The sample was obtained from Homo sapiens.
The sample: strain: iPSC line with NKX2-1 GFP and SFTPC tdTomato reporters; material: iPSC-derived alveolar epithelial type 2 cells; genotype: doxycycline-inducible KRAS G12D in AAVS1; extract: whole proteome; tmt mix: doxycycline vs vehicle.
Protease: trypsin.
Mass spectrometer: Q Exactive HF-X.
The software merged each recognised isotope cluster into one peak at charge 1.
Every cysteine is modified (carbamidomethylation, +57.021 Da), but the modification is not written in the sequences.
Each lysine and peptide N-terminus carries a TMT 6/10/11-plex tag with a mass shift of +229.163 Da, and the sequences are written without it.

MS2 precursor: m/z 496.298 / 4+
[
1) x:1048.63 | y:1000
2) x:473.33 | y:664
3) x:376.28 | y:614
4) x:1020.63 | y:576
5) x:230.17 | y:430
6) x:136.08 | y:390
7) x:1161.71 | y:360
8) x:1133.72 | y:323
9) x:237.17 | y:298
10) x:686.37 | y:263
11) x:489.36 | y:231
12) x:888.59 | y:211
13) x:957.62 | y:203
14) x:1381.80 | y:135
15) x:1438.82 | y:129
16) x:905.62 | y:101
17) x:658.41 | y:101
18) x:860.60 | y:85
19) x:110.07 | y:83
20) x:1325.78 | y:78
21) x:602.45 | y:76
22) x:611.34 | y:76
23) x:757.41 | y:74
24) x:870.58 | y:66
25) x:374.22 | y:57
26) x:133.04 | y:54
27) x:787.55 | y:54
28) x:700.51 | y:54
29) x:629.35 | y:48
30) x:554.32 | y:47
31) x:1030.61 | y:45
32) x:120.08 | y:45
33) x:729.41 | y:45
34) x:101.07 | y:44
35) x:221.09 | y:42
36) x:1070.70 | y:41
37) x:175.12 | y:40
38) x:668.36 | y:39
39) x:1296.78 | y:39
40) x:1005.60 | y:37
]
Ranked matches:
1. LKSTCIYGGAPK - 0.99
Elemental formula: C81[13C]12H155N18[15N]3O23S | Calculated monoisotopic mass: 1981.1639 Da | Bonds covered: 10 of 11
Peak annotations:
y1 376.28
y2 473.33
y2^2 237.17
y5 658.41
b2 700.51
b3 787.55
b4 888.59
b5 1048.63
b6 1161.71
b8 1381.80
b9 1438.82
b4-18 870.58
b5-18 1030.61
a4 860.60
a5 1020.63
a6 1133.72
int(YG) 221.09
C(cam) immonium 133.04
Y immonium 136.08
whole tag 230.17